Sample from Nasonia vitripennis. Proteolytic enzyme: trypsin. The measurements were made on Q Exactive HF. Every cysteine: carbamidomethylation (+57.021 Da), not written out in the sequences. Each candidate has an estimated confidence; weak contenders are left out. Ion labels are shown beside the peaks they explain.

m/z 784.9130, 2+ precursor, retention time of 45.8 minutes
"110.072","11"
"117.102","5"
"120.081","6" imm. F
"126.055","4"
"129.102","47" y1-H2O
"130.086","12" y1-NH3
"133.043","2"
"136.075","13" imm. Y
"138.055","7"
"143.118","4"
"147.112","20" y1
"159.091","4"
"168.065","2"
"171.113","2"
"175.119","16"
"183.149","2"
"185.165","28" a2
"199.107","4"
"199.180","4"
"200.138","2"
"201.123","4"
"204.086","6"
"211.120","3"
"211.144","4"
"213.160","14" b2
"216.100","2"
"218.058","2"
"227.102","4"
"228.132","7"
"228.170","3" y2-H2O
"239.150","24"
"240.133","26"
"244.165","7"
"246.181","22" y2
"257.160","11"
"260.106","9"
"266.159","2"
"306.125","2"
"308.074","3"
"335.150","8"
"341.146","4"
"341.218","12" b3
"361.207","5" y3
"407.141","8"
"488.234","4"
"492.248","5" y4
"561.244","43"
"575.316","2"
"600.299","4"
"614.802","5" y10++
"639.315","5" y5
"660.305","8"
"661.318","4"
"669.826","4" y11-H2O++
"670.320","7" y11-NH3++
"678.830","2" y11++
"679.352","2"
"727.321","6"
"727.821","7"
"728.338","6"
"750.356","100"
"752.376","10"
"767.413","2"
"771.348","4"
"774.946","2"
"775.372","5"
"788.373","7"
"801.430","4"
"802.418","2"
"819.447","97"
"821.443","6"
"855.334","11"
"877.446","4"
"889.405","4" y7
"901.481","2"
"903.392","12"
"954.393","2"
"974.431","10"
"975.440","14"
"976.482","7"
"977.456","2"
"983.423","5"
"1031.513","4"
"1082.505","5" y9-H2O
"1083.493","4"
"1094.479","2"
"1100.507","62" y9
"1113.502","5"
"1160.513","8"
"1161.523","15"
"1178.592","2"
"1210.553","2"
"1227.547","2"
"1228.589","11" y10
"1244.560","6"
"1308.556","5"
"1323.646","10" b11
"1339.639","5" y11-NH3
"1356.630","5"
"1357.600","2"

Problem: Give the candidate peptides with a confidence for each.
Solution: LVQKPNSYFMDVK [firm]
Probably co-isolated: VCM(ox)WADQVPECR, charge 2, m/z 783.83; its peaks: y1 175.119, b2 260.106, y2 335.150, b3 407.141, y4 561.244, y6 788.373, y7 903.392, y8 974.431, y9 1160.513